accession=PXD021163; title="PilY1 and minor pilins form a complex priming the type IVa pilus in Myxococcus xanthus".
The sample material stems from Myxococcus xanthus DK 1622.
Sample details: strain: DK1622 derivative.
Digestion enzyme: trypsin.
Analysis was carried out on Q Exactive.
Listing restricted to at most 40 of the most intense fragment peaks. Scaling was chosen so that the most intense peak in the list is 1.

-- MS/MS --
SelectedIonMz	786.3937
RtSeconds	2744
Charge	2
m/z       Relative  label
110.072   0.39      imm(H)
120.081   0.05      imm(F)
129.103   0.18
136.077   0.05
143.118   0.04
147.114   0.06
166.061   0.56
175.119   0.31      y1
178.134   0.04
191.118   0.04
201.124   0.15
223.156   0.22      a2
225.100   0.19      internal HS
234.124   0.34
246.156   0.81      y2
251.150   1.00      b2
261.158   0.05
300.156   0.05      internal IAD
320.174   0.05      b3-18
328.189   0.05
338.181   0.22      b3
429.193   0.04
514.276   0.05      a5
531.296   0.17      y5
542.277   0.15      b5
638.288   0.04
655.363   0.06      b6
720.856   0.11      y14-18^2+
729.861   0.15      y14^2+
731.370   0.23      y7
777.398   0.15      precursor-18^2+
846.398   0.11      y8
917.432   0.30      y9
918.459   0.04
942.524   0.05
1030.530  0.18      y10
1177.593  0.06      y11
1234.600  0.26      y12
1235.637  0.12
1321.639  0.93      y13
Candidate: IHSGFIADAEAVDAR (firm)
Modified residues: none; Theoretical neutral mass: 1570.7740 Da; Error: -0.7 ppm; Bonds covered: 11 of 14; Protein: Esterase (MXAN_7013, Q1CWU7); Location: 146-160; Organism: Myxococcus xanthus; Residues the ladder does not order: A9-E10, A11-D13